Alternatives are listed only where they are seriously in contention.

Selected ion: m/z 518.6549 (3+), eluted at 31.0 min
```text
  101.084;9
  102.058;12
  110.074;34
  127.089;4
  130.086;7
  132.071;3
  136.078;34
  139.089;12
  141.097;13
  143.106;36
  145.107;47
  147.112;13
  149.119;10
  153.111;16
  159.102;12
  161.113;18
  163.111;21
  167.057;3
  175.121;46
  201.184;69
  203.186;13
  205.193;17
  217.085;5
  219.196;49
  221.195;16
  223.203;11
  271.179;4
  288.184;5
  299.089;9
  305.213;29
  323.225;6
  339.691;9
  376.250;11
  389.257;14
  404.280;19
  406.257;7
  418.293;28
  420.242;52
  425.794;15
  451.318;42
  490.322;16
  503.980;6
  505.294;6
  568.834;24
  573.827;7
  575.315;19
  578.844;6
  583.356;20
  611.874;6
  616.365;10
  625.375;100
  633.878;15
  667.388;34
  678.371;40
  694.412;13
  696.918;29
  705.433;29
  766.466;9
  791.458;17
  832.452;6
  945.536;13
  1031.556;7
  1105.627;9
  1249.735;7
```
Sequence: (itraq8)-LK(itraq8)EGETIR (98%)
Modified residues: an iTRAQ 8-plex tag on the N-terminus and an iTRAQ 8-plex tag on K2
Chemical formula: C54[13C]14H120N18[15N]2O20
Calculated monoisotopic mass: 1552.9398 Da
Precursor error: +2.0 ppm
Share of listed intensity explained: 27%
Cleavages seen: 6 of 7
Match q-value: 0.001
Labelled peaks: 625.375 b6-NH3^2 | 175.121 y1 | 305.213 tag ion | 418.293 b1 | 568.834 y7^2 | 583.356 b5^2 | 575.315 y5 | 490.322 b3^2 | 633.878 b6^2 | 425.794 b2^2 | 389.257 y3 | 1249.735 b6-NH3 | 271.179 y2-NH3

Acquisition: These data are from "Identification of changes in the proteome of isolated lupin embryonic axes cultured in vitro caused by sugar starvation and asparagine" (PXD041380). Species listed for the study: Lupinus albus and Lupinus mutabilis. Recorded for this sample: material: embryonic axes; time: 96 h in vitro culture; medium: Heller medium. The sample was digested using trypsin. The mass spectrometer used for acquisition was Q Exactive.